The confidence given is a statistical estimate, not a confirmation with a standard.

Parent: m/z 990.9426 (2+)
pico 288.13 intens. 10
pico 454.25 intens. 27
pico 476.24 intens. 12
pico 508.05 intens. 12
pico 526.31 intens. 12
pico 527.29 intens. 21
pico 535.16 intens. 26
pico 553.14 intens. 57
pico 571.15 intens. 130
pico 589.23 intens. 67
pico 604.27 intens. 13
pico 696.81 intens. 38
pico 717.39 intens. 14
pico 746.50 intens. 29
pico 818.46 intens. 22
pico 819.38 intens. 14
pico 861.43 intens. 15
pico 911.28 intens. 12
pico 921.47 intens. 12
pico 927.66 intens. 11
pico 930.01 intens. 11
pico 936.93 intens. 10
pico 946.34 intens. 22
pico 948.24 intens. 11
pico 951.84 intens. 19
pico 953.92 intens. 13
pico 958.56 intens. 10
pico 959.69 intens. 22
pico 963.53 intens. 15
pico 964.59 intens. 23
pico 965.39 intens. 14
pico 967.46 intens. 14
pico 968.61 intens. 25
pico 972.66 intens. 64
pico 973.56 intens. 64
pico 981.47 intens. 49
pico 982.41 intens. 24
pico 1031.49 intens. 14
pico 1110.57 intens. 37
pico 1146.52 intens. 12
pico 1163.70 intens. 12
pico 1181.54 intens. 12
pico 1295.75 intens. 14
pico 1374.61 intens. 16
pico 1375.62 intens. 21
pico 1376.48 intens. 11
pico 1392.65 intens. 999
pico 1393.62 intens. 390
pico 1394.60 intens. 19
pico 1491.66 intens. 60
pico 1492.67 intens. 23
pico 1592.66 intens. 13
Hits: {"N(+0.98)GDTTVPNAEYTLQEGDR": "95%"}
Mods: deamidation on N1; Calculated mass: 1979.8708 Da; Explained intensity: 74%; Bond coverage: 9 of 17; Precursor neutral mass: 1979.871 Da
Explained peaks: 288.13 is b3; 476.24 is y4; 571.15 is b6-H2O; 589.23 is b6; 604.27 is y5; 696.81 is y12++; 717.39 is y6; 746.50 is y13++; 818.46 is y7; 819.38 is y7 iso1; 981.47 is y8; 1110.57 is y9; 1375.62 is y12-NH3; 1376.48 is y12-NH3 iso1; 1392.65 is y12; 1393.62 is y12 iso1; 1491.66 is y13; 1492.67 is y13 iso1

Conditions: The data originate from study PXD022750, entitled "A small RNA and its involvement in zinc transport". Taxonomy: Haloferax volcanii. Recorded for this sample: strain: H66; genotype: wild type; material: cells; extract: cytosolic fraction; medium: Hv-Ca medium with uracil; time: exponential phase (OD650 0.6-0.74). The proteins underwent trypsin digestion. Precursors were fragmented using CID; instrument: LTQ Orbitrap Velos. MS2 resolution: low (0.5 m/z tolerance).